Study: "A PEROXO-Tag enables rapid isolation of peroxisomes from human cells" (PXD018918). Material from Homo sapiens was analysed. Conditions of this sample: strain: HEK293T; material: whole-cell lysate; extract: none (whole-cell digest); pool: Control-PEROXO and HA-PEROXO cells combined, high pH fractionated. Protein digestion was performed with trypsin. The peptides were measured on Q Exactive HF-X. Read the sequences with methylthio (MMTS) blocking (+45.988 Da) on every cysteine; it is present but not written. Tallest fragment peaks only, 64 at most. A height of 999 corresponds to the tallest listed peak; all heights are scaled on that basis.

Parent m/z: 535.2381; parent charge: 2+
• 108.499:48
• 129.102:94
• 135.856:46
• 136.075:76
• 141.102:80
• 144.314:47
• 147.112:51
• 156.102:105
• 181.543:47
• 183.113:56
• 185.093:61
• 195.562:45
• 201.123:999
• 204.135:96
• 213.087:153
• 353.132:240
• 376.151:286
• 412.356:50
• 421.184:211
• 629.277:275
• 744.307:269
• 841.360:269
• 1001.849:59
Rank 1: DIPDYLCGK (prob. 0.99)
Formula: C46H72N10O15S2 | Precursor error: -0.3 ppm | Cleavages seen: 6 of 8 | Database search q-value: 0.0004 | From protein: E3 ubiquitin-protein ligase CHIP (STUB1, Q9UNE7)
Assigned peaks:
a2: 201.123
int PDY: 376.151
y5: 629.277
y6: 744.307
y7: 841.360
y3: 353.132
y7++: 421.184
int PD: 213.087
y2: 204.135
y1-H2O: 129.102
imm(Y): 136.075
int PD-CO: 185.093
y1: 147.112